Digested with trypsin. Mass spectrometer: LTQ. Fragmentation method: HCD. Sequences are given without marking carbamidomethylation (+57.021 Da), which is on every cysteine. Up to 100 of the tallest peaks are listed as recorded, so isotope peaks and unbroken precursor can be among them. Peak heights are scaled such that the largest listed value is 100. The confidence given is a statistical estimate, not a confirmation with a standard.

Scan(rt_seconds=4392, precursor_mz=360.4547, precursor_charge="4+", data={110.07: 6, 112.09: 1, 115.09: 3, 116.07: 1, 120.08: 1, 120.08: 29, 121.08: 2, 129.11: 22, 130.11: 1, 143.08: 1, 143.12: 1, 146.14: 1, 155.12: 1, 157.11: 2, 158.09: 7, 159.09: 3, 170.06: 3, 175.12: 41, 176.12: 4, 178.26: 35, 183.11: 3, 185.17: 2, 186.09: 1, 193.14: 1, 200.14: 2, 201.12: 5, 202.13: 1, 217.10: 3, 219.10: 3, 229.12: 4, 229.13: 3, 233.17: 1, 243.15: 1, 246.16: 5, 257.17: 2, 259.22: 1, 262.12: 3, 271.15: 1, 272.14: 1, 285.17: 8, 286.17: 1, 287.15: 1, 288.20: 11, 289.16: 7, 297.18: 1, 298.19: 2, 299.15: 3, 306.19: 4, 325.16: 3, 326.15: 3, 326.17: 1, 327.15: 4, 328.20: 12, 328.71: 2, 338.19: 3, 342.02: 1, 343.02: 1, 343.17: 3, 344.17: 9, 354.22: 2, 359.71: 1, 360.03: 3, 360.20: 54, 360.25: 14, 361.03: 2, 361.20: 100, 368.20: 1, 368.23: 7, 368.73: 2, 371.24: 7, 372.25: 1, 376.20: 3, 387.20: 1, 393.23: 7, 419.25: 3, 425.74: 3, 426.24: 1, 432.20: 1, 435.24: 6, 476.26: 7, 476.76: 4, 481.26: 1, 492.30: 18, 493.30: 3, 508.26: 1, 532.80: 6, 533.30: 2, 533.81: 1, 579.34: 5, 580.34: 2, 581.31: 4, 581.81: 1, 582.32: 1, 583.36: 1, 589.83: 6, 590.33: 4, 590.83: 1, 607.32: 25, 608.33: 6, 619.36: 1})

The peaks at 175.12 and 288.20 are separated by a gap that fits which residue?
The interval measures 113.08 and matches leucine or isoleucine (L/I), residue mass 113.08.

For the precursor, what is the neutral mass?
The neutral mass is 1437.790 Da, from (m/z − 1.00728) × 4.

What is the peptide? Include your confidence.
IFNLTDRPGHLR [confident]

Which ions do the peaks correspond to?
* 110.07 = immonium H
* 112.09 = immonium R-17
* 120.08 = immonium F
* 121.08 = immonium F+i
* 157.11 = y1-18
* 158.09 = y1-17
* 175.12 = y1
* 176.12 = y1+i
* 233.17 = a2
* 288.20 = y2
* 368.23 = y6^2
* 368.73 = y6^2+i
* 425.74 = y7^2
* 426.24 = y7^2+i
* 476.26 = y8^2
* 476.76 = y8^2+i
* 532.80 = y9^2
* 533.30 = y9^2+i
* 533.81 = y9^2+2i
* 579.34 = y5
* 580.34 = y5+i
* 581.31 = y10-17^2
* 581.81 = y10-17^2+i
* 582.32 = y10-17^2+2i
* 589.83 = y10^2
* 590.33 = y10^2+i
* 590.83 = y10^2+2i

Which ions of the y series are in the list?
y1, y2, y5, y6, y7, y8, y9 and y10.